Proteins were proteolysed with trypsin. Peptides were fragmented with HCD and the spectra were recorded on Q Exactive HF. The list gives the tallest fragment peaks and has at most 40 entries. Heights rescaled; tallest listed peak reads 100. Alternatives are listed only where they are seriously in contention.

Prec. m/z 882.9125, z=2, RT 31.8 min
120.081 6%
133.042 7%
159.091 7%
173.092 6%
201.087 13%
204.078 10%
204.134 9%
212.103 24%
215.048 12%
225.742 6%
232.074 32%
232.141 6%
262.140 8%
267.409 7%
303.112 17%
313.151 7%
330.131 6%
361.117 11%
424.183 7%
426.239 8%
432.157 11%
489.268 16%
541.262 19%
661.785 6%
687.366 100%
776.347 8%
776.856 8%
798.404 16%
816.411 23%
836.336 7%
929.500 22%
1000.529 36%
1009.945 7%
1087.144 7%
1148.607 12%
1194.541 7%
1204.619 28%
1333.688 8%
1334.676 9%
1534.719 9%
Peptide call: AC[Carbamidomethyl]AEEGFALEPTGGIDK (very strong)
Mods: carbamidomethylation on C2; Calculated monoisotopic mass: 1763.8036 Da; Precursor error: +3.9 ppm; Backbone bonds with an ion: 10 of 16; Neutral mass: 1763.810 Da; Residues whose order the peaks leave open: A1-C2, G6-F7, P11-T12, G13-I15, D16-K17
Ion assignments: y2 at 262.140, y5 at 489.268, y7 at 687.366, y8 at 816.411, y9 at 929.500, y10 at 1000.529, y12 at 1204.619, y13 at 1333.688, b2 at 232.074, b3 at 303.112, b4 at 432.157, b8 at 836.336, y8-H2O at 798.404, a2 at 204.078, int(AE-CO) at 173.092, int(AE) at 201.087, int(PTGG) at 313.151, int(AEE) at 330.131, int(C[Carbamidomethyl]AE) at 361.117, int(PTGGID) at 541.262, F immonium at 120.081, C(cam) immonium at 133.042